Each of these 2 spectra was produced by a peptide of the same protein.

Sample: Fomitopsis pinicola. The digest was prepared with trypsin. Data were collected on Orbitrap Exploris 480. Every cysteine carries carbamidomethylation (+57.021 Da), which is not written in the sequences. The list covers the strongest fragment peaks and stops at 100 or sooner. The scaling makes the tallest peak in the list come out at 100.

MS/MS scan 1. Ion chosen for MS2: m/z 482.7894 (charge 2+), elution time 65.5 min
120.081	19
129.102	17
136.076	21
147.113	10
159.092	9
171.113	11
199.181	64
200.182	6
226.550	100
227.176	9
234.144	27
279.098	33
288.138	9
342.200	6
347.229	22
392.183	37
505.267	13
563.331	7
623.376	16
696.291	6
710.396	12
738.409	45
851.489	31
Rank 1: ILDYLLSK, probability 0.99
Explained peaks: 147.113 y1; 234.144 y2; 347.229 y3; 623.376 y5; 738.409 y6; 851.489 y7; 227.176 b2; 342.200 b3; 505.267 b4; 129.102 y1-H2O; 199.181 a2; 279.098 DY internal; 392.183 LDY internal; 136.076 imm. Y; 200.182 a2 iso1

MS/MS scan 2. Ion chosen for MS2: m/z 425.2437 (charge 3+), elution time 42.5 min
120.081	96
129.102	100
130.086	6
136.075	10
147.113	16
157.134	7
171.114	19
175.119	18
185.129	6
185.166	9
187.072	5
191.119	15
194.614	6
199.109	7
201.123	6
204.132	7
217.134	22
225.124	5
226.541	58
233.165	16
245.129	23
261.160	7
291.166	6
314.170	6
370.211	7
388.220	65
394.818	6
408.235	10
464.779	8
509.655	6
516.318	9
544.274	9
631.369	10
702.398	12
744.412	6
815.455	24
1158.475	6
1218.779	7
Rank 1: TPFIADLKPSGK, probability 0.99
Explained peaks: 147.113 y1; 204.132 y2; 291.166 y3; 388.220 y4; 194.614 y4++; 516.318 y5; 744.412 y7; 815.455 y8; 408.235 y8++; 464.779 y9++; 199.109 b2; 129.102 y1-H2O; 130.086 y1-NH3; 370.211 y4-H2O; 171.114 a2; 157.134 IA-CO internal; 185.129 IA internal; 187.072 AD internal; 217.134 PF-CO internal; 233.165 FI-CO internal; 245.129 PF internal; 261.160 FI internal; 544.274 PFIAD internal; 120.081 imm. F

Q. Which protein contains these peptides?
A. dihydroxy-acid dehydratase (FOMPIDRAFT_1139423, S8EJI8, Fomitopsis schrenkii).

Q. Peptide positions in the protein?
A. TPFIADLKPSGK (305-316), ILDYLLSK (331-338).

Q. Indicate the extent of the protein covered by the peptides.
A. Coverage: 20 of 568 residues, 4%.